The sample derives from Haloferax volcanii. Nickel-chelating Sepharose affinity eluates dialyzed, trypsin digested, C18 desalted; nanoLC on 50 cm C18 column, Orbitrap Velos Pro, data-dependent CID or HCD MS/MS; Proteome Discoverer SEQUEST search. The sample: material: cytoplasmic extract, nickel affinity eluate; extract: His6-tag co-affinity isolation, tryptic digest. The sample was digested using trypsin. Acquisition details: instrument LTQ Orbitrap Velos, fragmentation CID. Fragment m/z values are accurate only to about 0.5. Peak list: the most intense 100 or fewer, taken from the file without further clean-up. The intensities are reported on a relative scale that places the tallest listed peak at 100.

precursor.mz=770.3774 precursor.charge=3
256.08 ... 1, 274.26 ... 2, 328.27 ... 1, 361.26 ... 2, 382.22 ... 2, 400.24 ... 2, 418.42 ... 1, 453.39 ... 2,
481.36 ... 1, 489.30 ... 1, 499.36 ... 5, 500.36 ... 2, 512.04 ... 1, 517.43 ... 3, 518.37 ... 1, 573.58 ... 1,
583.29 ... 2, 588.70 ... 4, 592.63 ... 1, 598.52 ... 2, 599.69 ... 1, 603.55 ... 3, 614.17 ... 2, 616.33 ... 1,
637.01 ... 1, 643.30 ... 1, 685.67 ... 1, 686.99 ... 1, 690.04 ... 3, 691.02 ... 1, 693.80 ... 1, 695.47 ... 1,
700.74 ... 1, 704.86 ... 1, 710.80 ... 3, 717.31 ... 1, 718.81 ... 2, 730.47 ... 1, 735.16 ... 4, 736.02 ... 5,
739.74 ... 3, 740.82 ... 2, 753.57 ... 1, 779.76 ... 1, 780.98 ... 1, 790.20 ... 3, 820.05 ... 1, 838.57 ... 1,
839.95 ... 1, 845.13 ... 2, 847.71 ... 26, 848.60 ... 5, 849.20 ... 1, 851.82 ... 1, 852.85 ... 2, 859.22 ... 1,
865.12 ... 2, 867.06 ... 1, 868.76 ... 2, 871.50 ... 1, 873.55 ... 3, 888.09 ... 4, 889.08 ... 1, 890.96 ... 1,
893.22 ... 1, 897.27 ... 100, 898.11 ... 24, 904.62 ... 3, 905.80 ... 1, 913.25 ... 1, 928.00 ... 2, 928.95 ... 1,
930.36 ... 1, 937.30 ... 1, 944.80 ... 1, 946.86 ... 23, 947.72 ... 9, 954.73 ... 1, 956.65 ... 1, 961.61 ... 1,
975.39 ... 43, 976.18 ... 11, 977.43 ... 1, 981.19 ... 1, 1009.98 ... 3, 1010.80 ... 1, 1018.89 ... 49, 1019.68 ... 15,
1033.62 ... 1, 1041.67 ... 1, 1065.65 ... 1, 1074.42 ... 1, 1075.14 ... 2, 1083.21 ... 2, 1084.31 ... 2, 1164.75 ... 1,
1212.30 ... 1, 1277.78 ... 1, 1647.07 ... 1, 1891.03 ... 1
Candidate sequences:
1) SGESGVVDTVTLMEGEDGSKLAK | very strong, 99%
PTMs: none
Precursor error: -0.0 ppm
Intensity explained: 62%
Bond coverage: 10 of 22
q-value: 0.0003
Neutral mass: 2308.110 Da
Stretches of unproven order: S1-G2, V7-D8, T11-E14, G15-D17, G18-K23
Matched peaks:
400.24  b5-H2O
499.36  b6-H2O
500.36  b6-H2O 13C
517.43  b6
518.37  b6 13C
603.55  y6
690.04  y13²⁺
739.74  y14²⁺
790.20  y15²⁺
847.71  y8 or y16²⁺
873.55  b18-H2O²⁺
888.09  y17-H2O²⁺
897.27  y17²⁺
904.62  y9
905.80  y9 13C
946.86  y18²⁺
975.39  y19²⁺
1018.89  y20²⁺
1083.21  y21²⁺